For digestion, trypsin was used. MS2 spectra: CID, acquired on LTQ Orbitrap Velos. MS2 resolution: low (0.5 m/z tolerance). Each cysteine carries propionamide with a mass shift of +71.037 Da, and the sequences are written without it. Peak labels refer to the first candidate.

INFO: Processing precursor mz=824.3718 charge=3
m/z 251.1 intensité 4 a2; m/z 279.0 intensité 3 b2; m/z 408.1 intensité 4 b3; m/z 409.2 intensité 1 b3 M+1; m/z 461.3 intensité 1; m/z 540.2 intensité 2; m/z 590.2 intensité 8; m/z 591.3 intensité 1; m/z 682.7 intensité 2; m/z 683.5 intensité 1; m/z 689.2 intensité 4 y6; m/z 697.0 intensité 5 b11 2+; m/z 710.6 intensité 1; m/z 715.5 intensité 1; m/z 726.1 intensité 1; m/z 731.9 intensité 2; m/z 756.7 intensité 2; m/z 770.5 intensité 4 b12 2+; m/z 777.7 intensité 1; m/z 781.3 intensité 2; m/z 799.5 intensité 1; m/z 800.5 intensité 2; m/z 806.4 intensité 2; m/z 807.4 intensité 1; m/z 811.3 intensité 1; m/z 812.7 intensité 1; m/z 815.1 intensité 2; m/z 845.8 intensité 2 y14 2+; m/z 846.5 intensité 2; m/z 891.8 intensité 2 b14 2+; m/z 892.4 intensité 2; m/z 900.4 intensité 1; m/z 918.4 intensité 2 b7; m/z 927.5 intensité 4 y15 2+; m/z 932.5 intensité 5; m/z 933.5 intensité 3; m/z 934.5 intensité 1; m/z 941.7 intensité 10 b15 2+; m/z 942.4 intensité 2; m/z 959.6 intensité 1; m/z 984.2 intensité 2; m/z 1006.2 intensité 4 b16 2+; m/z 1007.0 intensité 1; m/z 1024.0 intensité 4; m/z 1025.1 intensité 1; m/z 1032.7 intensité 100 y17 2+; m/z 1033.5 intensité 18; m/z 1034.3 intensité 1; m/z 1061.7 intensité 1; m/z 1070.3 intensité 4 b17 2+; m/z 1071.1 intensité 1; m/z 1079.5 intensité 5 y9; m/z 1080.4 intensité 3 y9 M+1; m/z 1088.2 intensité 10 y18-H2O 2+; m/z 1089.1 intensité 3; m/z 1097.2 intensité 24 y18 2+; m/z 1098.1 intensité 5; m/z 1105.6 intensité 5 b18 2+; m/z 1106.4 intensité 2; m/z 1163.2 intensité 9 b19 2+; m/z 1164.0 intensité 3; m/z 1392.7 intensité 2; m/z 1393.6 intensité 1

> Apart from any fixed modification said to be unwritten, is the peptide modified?
No, nothing to report.

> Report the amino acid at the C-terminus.
Lysine, i.e. K.

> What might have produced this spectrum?
#1 DYEPLYHPDYVFDQVEQADK	very strong